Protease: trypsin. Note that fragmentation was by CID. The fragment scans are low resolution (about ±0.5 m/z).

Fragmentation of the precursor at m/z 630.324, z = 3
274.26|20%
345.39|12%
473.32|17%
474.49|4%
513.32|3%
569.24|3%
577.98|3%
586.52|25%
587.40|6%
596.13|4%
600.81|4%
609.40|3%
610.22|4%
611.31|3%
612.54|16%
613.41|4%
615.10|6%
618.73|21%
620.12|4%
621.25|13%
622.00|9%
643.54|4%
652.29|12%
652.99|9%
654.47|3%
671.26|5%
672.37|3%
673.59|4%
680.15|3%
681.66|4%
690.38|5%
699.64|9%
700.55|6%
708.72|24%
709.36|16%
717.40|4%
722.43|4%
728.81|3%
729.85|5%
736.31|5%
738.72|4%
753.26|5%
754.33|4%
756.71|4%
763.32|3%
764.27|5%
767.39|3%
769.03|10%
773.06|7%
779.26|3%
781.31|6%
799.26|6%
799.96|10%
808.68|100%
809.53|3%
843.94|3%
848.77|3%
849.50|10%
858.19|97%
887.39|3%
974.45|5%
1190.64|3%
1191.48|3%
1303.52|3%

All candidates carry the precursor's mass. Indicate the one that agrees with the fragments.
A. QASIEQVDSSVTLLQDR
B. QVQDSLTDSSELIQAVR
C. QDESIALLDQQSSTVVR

B = QVQDSLTDSSELIQAVR. Ion matches (b and y): 1 for A, 12 for B and 2 for C.

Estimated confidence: almost certain, 99%
Matched peaks:
* 274.26 = y2
* 345.39 = y3
* 473.32 = y4
* 474.49 = y4 isotope
* 586.52 = y5
* 587.40 = y5 isotope
* 652.29 = b12 2+
* 654.47 = b6-NH3
* 699.64 = y6
* 708.72 = b13 2+
* 767.39 = y14 2+
* 773.06 = b14 2+
* 808.68 = b15 2+
* 858.19 = b16 2+
* 887.39 = b8
* 974.45 = b9
* 1190.64 = b11